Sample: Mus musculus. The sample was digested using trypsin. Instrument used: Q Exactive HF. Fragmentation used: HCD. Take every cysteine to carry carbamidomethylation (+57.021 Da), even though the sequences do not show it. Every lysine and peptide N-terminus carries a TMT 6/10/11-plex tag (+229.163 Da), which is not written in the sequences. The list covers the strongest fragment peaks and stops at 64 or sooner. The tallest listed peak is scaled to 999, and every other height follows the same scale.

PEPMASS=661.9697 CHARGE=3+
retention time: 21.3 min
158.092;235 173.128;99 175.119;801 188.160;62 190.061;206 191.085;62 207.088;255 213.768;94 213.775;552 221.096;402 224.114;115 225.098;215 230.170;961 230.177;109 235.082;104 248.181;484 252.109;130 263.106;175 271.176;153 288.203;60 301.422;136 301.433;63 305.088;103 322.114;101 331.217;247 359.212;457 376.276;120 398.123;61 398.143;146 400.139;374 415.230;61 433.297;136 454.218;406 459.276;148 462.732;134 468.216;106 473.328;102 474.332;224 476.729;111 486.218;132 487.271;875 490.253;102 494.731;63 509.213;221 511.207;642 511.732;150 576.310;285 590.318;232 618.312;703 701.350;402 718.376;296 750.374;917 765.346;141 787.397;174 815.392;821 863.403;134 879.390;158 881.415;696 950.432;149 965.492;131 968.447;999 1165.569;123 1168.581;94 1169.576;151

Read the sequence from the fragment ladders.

Precursor (3+) at m/z 661.9697: neutral mass 1982.887 Da.

y series read C-terminus first; origin at water plus a proton (19.018):
y1 175.119: +156.101 = R
y2 288.203: +113.084 = L/I
y ion 576.310: +288.107 = a gap, perhaps C(+57.02) + Q
y ion 750.374: +174.064 = tentatively S + S
y ion 881.415: +131.041 = M
y ion 968.447: +87.032 = S
Final y -> MH+: 1015.45 = an open gap

b series | from N-terminus | start H+ (1.007):
b1 359.212: +358.205 = E with the terminal +229.16
b2 487.271: +128.059 = Q
b3 618.312: +131.041 = M
b4 765.346: +147.034 = M(+15.99)
b5 879.390: +114.044 = N

Between the cleavages of b 879.390 and y 968.447, by the precursor mass: 137.06 = H

Partial sequence: EQMM[Oxidation]NHSM[174.064 Da][288.107 Da]LR. Each L may be isoleucine.

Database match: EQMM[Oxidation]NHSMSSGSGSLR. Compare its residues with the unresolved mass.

174.064 Da is SS, whose residues add up to 174.064.
288.107 Da is GSGS, whose residues add up to 288.107.
Calculated mass 1982.881 Da; observed 1982.887 Da.

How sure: 98%
Labelled peaks: 158.09 y1-NH3, 175.12 y1, 207.09 int. HS-H2O, 224.11 int. NH-CO, 225.10 int. HS, 230.17 intact tag, 252.11 int. NH, 271.18 y2-NH3, 288.20 y2, 331.22 a1, 359.21 b1, 415.23 y4-NH3, 459.28 a2, 487.27 b2, 576.31 y6, 590.32 a3, 618.31 b3, 701.35 b4-CH4SO, 750.37 y8, 765.35 b4, 815.39 b5-CH4SO, 863.40 y9-H2O, 879.39 b5, 881.42 y9, 950.43 y10-H2O, 968.45 y10